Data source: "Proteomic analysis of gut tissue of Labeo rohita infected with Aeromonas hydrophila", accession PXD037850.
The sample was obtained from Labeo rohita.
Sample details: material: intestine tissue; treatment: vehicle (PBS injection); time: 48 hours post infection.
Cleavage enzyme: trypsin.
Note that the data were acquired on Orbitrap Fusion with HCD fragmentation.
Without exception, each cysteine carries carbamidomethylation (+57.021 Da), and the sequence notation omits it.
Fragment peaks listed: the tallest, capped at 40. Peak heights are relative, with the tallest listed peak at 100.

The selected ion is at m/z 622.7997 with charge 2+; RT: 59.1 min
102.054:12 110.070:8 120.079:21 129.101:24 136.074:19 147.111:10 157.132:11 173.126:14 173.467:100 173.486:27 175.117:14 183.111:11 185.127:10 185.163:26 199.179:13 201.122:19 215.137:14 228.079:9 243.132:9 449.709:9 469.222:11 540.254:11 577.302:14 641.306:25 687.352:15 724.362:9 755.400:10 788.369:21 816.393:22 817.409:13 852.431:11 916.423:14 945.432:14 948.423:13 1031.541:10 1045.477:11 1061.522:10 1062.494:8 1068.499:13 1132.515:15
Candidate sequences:
1. ADLEELNMGPR: fairly confident
PTMs: none
Calculated monoisotopic mass: 1243.5867 Da
Precursor mass error: -1.5 ppm
Explained intensity: 12%
Bond coverage: 4 of 10
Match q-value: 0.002
Order taken from the database: A1-L3, L6-P10
Marked peaks: y7 (816.39), y6 (687.35), y8 (945.43), y1 (175.12), imm E (102.05)